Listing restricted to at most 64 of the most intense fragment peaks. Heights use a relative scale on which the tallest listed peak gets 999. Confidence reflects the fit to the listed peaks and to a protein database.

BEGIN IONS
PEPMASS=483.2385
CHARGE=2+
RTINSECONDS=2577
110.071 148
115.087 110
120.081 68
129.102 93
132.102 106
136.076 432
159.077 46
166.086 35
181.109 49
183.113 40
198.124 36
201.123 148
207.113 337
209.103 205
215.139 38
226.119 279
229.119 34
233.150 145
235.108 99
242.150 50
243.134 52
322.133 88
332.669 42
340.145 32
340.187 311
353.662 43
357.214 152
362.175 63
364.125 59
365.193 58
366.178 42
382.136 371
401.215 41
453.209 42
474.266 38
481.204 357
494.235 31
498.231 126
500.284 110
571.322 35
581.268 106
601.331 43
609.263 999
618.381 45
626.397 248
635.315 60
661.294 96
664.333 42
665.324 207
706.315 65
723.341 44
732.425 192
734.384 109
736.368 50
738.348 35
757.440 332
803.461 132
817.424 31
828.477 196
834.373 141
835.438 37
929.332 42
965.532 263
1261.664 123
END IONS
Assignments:
* 132.102 = y1
* 357.214 = y3
* 382.136 = b3
* 481.204 = b4
* 609.263 = b5
* 706.315 = b6
* 353.662 = b6++
* 834.373 = b7
* 242.150 = y2-H2O
* 243.134 = y2-NH3
* 340.187 = y3-NH3
* 364.125 = b3-H2O
* 453.209 = a4
* 581.268 = a5
* 365.193 = internal HVQ
* 366.178 = internal EHV
* 494.235 = internal EHVQ
* 110.071 = imm. H
Candidate peptides:
  DEHVQPQL: 98%
Modified residues: none
Chemical formula: C41H64N12O15
Explained intensity: 38%
Bond coverage: 5 of 7
Organism: Homo sapiens
Observed mass: 964.462 Da
Order not shown by the fragments: D1-H3
Apparently also in the isolation window: YANSKAVTL, charge 2, m/z 483.77; its peaks: y2 233.150, b2 235.108, y6 618.381, b6 635.315, y7 732.425, b7 734.384, y8 803.461

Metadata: Source species: Homo sapiens. Sample conditions: material: primary tumor tissue (large intestine); clinical group: colorectal adenocarcinoma; extract: HLA class I peptides (W6/32 immunoprecipitation). Was there a digestion step? No, the peptides were measured without protease treatment. The instrument was Orbitrap Ascend.